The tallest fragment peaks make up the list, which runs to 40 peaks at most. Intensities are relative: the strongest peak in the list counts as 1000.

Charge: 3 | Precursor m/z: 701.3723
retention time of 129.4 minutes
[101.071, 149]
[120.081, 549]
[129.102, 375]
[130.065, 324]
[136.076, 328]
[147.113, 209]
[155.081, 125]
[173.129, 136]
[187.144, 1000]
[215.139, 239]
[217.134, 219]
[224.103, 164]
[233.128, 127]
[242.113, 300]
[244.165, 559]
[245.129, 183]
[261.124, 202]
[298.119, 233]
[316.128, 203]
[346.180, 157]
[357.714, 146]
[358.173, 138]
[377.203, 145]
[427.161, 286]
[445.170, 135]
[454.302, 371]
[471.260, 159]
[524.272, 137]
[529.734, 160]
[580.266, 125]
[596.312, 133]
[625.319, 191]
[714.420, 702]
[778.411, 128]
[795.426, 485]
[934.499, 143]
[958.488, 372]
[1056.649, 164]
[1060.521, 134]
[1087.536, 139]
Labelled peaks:
ion	m/z
y1 +K	147.113
y2 +P	244.165
y4 +PL	454.302
y6 +PY	714.420
y6²⁺	357.714
b2 +TL	215.139
y1-H2O	129.102
a2	187.144
PF-CO internal	217.134
PY-CO internal	233.128
PF internal	245.129
PY internal	261.124
PYP internal	358.173
PYPL internal	471.260
immonium F	120.081
immonium Y	136.076
What it could be:
- TLPFYKDYFNVPYPLPK (90%)
Formula: C106H148N20O25
Theoretical neutral mass: 2101.0925 Da
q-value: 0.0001
Protein: Puromycin-sensitive aminopeptidase (Npepps, Q11011)
Protein positions: 289-305

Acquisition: Sample origin: Mus musculus. Protease for the digest: trypsin.